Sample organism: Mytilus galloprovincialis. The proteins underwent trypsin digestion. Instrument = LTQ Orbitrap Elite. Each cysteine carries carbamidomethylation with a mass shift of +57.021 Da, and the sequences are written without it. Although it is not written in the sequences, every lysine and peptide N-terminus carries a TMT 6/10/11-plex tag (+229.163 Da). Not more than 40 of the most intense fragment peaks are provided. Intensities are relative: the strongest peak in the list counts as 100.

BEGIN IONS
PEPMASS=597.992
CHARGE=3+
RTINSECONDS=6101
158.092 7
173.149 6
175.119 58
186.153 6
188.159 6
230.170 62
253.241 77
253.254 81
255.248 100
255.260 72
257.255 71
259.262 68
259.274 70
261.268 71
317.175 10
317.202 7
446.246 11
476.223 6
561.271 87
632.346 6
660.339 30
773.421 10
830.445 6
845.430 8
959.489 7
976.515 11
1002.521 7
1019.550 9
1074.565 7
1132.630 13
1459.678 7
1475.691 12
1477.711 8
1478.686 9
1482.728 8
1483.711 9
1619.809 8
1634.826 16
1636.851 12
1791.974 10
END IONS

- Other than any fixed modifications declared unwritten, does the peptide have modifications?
  Nope.

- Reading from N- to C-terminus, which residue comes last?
  Arginine, symbol R.

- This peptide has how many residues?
  Number of residues: 11.

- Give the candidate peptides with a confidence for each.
  SEDVLGEKWDR, 99%

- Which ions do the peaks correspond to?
  175.119  y1
476.223  y3
1019.550  y6
1132.630  y7
317.202  b1
446.246  b2
561.271  b3
660.339  b4
773.421  b5
830.445  b6
959.489  b7
158.092  y1-NH3
1002.521  y6-NH3
632.346  a4
1791.974  prec
230.170  intact tag

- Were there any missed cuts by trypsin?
  1 altogether: after K8.